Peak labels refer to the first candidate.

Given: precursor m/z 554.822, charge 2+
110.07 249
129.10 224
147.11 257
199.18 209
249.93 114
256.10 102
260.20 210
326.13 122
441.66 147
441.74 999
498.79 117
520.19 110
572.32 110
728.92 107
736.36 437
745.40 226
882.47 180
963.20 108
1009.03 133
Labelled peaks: 147.11 (y1); 260.20 (y2); 745.40 (y7); 882.47 (y8); 441.74 (y8^2+); 736.36 (b7); 129.10 (y1-H2O); 199.18 (a2); 110.07 (H immonium)
ID: LLHDEGAILK
How sure: secure
PTMs: none
Calculated mass: 1107.6288 Da
Intensity explained: 72%
Cleavages seen: 5 of 9
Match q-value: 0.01
Species: Eubacterium maltosivorans
Observed mass: 1107.629 Da

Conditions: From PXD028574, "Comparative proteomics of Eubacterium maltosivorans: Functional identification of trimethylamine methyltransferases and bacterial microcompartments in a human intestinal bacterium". The biological source of the sample is Eubacterium maltosivorans. Sample conditions: material: cells; medium: basal medium with 2.5 g/L peptone and 2.5 g/L yeast extract; treatment: carnitine; dose: 20 mM; time: late exponential phase. Peptides were produced with trypsin as the protease. These are HCD spectra acquired on Orbitrap Exploris 480.